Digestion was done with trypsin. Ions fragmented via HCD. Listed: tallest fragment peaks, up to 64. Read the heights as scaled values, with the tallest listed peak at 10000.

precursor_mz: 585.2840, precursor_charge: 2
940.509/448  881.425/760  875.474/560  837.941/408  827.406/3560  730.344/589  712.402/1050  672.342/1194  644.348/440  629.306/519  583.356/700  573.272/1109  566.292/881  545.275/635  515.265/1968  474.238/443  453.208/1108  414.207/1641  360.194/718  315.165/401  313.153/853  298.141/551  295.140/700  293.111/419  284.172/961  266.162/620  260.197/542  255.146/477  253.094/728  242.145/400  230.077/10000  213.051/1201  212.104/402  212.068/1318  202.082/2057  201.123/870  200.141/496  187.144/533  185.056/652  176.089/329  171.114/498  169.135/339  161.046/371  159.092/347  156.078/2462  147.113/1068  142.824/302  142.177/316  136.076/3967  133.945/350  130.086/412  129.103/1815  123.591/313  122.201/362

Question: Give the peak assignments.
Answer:
Imm-Y 136.076
y1 156.078
a2 202.082
b2-H2O 212.068
internal-NP 212.104
b2-NH3 213.051
b2 230.077
y2 255.146
internal-PTN-H2O 295.140
internal-PTN 313.153
a3 315.165
internal-PYV 360.194
y7²⁺ 414.207
internal-NPYV 474.238
y4 515.265
internal-PTNPY 573.272
y5 629.306
y7 827.406

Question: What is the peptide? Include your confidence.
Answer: DNLPTNPYVH - 99%